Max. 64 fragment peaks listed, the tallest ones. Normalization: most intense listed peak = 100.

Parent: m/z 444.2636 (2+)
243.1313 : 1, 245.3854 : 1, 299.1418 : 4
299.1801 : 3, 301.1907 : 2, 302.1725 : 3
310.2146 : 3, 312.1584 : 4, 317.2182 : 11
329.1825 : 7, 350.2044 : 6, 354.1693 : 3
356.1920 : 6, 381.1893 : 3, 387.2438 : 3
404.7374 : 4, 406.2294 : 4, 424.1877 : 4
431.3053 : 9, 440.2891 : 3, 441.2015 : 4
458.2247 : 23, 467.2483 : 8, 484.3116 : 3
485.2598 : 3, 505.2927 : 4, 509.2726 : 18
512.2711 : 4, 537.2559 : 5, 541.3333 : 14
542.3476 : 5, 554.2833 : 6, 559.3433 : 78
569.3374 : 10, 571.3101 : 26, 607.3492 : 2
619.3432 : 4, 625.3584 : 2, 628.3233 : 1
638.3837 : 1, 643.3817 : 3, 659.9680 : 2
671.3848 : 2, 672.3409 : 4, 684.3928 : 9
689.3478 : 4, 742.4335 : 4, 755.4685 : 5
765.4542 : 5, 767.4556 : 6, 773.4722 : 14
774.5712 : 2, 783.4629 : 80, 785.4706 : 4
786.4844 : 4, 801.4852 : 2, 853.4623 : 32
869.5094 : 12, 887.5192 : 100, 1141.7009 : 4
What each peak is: 887.5192 -> p | 559.3433 -> y5 | 571.3101 -> b4 | 458.2247 -> b3 | 773.4722 -> y6 | 541.3333 -> y5-H2O | 317.2182 -> y3 | 684.3928 -> b5 | 329.1825 -> b2 | 554.2833 -> b4-NH3 | 755.4685 -> y6-H2O | 441.2015 -> b3-NH3 | 312.1584 -> b2-NH3 | 387.2438 -> y6++ | 301.1907 -> a2
Putative peptide: NK[hydroxyisobutyryl]ELIGK (more likely than not, 80%); or NK[hydroxyisobutyryl]EIIGK (less likely, 10%)
Neutral mass: 886.513 Da

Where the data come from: organism=Mus musculus. Conditions of this sample: material: kidney. Proteolysis: trypsin. Which instrument? timsTOF Pro. The software merged each recognised isotope cluster into one peak at charge 1.